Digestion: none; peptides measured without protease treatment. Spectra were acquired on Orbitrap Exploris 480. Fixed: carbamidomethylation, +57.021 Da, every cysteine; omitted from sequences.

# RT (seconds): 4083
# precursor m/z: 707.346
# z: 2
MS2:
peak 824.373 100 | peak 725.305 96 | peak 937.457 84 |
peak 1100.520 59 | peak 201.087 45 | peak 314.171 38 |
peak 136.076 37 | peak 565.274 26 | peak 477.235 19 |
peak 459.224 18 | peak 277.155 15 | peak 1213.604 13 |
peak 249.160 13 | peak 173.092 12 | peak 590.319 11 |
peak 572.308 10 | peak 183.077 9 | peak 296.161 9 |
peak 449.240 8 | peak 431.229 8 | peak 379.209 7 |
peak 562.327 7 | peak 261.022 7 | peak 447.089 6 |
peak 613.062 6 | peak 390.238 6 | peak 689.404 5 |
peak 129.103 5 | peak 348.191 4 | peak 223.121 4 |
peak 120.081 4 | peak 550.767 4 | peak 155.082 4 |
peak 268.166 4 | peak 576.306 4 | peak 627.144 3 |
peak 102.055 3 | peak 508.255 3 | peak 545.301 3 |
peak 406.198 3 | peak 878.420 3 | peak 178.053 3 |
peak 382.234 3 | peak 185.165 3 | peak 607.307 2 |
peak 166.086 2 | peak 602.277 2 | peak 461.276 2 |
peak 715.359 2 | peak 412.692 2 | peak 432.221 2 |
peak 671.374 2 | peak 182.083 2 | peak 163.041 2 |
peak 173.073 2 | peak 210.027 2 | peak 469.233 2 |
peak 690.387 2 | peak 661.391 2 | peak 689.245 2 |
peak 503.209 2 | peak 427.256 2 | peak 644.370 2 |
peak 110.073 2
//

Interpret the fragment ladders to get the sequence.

Precursor (2+) at m/z 707.346: neutral mass 1412.677 Da.

y ions, from the C-terminus, starting at water plus a proton (19.018):
y1 166.086: +147.068 = F
y3 379.209: +213.123 = a gap that fits G + R, or N + V (order open)
y4 508.255: +129.046 = E
y5 565.274: +57.019 = G
y6 725.305: +160.031 = C(+57.02)
y7 824.373: +99.068 = V
y8 937.457: +113.084 = L/I
y9 1100.520: +163.063 = Y
y10 1213.604: +113.084 = L/I
Final y -> MH+: 200.08 = a gap that fits A + E (order open)

b ions in order from the N-terminus, measured from a proton (1.007):
b2 201.087: +200.080 = a gap that fits A + E (order open)
b3 314.171: +113.084 = L/I
b4 477.235: +163.064 = Y
b5 590.319: +113.084 = L/I

What the steps support is <200.080>LYLVCGE<213.123>F; they leave the rest open. L is written for L/I.

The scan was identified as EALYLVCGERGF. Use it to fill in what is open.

- EA: calculated 200.080, observed 200.080
- RG: calculated 213.123, observed 213.123
The peptide's calculated mass is 1412.676 Da.

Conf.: firm, 99%
Explained peaks: 166.086 [y1], 379.209 [y3], 508.255 [y4], 565.274 [y5], 725.305 [y6], 824.373 [y7], 412.692 [y7++], 937.457 [y8], 469.233 [y8++], 1100.520 [y9], 550.767 [y9++], 1213.604 [y10], 607.307 [y10++], 201.087 [b2], 314.171 [b3], 477.235 [b4], 590.319 [b5], 183.077 [b2-H2O], 296.161 [b3-H2O], 459.224 [b4-H2O], 572.308 [b5-H2O], 671.374 [b6-H2O], 102.055 [a1], 173.092 [a2], 449.240 [a4], 562.327 [a5], 249.160 [internal LY-CO], 277.155 [internal LY], 348.191 [internal ALY], 390.238 [internal LYL], 461.276 [internal ALYL], 120.081 [imm. F], 136.076 [imm. Y]